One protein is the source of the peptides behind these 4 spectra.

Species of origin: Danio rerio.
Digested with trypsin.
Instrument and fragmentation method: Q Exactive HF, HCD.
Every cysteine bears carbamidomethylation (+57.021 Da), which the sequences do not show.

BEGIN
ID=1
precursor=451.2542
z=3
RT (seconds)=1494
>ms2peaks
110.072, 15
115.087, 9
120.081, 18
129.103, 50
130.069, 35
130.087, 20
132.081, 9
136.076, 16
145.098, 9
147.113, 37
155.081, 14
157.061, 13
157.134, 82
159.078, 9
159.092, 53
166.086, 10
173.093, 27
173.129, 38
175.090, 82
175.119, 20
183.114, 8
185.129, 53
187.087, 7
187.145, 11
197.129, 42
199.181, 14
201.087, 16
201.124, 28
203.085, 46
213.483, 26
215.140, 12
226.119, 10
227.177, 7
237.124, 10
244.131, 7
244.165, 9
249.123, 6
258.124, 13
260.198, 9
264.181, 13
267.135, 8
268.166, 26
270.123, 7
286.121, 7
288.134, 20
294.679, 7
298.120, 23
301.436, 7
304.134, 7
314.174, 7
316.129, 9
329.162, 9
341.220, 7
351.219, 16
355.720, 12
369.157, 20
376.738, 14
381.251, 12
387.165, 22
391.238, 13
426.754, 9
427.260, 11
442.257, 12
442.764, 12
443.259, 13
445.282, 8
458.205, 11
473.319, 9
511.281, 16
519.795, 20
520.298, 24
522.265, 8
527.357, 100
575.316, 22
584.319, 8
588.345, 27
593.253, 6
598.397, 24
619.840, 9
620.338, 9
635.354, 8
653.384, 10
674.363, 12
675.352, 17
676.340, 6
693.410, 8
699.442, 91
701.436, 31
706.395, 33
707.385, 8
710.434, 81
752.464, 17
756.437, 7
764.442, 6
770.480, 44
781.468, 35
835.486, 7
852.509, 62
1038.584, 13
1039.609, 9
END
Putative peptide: LAEWAAPRPVNK
Est. probability: 0.99
Other candidates: none found
Interpreted peaks: y(1)+ +K 147.113, y(6)+ 710.434, y(6)++ 355.720, y(7)+ +A 781.468, y(7)++ 391.238, y(8)+ +A 852.509, y(8)++ 426.754, y(9)+ +W 1038.584, y(9)++ 519.795, y(10)++ +E 584.319, y(11)++ +A 619.840, b(2)+ +LA 185.129, b(3)+ +E 314.174, y(1)-H2O+ 129.103, y(1)-NH3+ 130.087, y(2)-NH3+ 244.131, y(6)-NH3+ 693.410, y(7)-NH3+ 764.442, y(8)-NH3+ 835.486, y(9)-NH3++ 511.281, y(10)-H2O++ 575.316, a(2)+ 157.134, internal-WAA 329.162, internal-AEW-H2O 369.157, internal-AEW 387.165, internal-AEWA 458.205, W immonium 159.092, y(9)++ 13C 520.298, y(11)++ 13C 620.338

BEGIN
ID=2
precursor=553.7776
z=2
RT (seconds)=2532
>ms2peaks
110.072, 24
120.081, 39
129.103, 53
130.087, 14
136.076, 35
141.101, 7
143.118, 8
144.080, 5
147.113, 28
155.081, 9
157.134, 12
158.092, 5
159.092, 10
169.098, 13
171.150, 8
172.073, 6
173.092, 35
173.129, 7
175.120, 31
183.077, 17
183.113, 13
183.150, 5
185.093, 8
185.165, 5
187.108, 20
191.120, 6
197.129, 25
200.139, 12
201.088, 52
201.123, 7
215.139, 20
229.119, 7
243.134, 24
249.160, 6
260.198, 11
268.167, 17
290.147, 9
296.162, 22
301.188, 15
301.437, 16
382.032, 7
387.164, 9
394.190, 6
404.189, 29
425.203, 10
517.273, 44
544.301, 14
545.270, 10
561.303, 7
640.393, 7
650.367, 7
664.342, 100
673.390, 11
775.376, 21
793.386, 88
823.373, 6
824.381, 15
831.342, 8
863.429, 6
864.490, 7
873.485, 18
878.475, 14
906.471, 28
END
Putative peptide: EAIEFINDR
Est. probability: 0.99
Other candidates: none found
Interpreted peaks: y(1)+ +R 175.120, y(2)+ +D 290.147, y(3)+ +N 404.189, y(4)+ +I 517.273, y(5)+ +F 664.342, y(6)+ +E 793.386, y(7)+ +I 906.471, b(2)+ +EA 201.088, y(1)-NH3+ 158.092, y(3)-NH3+ 387.164, y(6)-H2O+ 775.376, b(2)-H2O+ 183.077, b(3)-H2O+ 296.162, b(4)-H2O+ 425.203, a(2)+ 173.092, p-NH3++ 545.270, internal-IE-CO 215.139, internal-IE 243.134, F immonium 120.081

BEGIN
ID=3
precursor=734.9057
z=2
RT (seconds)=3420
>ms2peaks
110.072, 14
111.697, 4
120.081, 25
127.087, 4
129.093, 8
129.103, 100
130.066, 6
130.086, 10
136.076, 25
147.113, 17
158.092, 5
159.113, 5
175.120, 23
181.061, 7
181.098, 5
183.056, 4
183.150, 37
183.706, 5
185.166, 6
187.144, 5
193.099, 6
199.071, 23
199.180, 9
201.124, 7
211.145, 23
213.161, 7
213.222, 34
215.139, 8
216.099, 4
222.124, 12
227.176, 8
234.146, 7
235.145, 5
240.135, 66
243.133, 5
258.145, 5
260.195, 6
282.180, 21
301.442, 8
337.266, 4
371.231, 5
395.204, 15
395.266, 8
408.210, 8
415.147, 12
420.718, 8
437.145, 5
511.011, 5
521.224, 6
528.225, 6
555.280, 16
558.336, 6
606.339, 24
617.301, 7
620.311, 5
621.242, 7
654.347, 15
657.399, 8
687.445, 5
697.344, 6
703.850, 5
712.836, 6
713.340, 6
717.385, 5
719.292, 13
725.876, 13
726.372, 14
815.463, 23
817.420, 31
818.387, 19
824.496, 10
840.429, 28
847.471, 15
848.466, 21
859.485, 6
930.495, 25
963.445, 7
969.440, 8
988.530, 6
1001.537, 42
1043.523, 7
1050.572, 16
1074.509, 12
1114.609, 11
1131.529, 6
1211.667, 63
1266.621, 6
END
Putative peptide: EKPLALYVFSSSK
Est. probability: 0.99
Other candidates: none found
Interpreted peaks: y(1)+ +K 147.113, y(2)+ +S 234.146, y(4)+ +SS 408.210, y(5)+ +F 555.280, y(6)+ +V 654.347, y(7)+ +Y 817.420, y(8)+ +L 930.495, y(9)+ +A 1001.537, y(10)+ +L 1114.609, y(11)+ +P 1211.667, y(11)++ 606.339, b(2)+ +EK 258.145, b(7)+ 815.463, y(1)-H2O+ 129.103, y(1)-NH3+ 130.086, b(2)-H2O+ 240.135, internal-PLA 282.180, internal-PLAL 395.266, internal-PLALYV 657.399, F immonium 120.081, Y immonium 136.076

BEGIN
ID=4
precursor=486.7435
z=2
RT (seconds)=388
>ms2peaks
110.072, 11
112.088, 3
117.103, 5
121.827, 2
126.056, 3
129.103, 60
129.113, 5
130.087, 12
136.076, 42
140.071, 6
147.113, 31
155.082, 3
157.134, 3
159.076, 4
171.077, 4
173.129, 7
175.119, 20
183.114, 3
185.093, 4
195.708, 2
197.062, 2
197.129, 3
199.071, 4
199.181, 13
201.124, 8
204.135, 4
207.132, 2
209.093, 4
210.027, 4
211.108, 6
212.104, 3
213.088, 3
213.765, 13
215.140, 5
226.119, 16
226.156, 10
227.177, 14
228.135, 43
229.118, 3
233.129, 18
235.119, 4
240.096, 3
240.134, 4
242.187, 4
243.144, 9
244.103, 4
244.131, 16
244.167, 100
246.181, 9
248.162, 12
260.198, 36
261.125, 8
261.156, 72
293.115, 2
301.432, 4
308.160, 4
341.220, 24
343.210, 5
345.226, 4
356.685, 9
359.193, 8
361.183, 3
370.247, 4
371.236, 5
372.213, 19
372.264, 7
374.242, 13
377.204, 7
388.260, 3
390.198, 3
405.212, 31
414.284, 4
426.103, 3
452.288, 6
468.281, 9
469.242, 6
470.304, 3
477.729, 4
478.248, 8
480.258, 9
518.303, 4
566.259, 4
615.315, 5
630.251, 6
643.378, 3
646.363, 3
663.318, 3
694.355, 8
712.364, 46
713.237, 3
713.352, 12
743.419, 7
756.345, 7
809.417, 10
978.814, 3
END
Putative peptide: YPPHTTEK
Est. probability: 0.98
Other candidates: none found
Interpreted peaks: y(1)+ +K 147.113, y(3)+ +TE 377.204, y(4)+ +T 478.248, y(5)+ +H 615.315, y(5)++ 308.160, y(6)+ +P 712.364, y(6)++ 356.685, y(7)+ +P 809.417, y(7)++ 405.212, b(2)+ +YP 261.125, y(1)-H2O+ 129.103, y(1)-NH3+ 130.087, y(3)-H2O+ 359.193, y(6)-H2O+ 694.355, a(2)+ 233.129, internal-PHTTE 566.259, H immonium 110.072, Y immonium 136.076

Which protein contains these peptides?
Aldehyde dehydrogenase family 3 member A2a isoform X1 (aldh3a2a, A0A8M3ASN0).

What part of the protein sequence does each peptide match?
LAEWAAPRPVNK (79-90), EAIEFINDR (350-358), EKPLALYVFSSSK (359-371), YPPHTTEK (443-450).

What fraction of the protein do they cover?
42 of 489 amino acid residues (9%).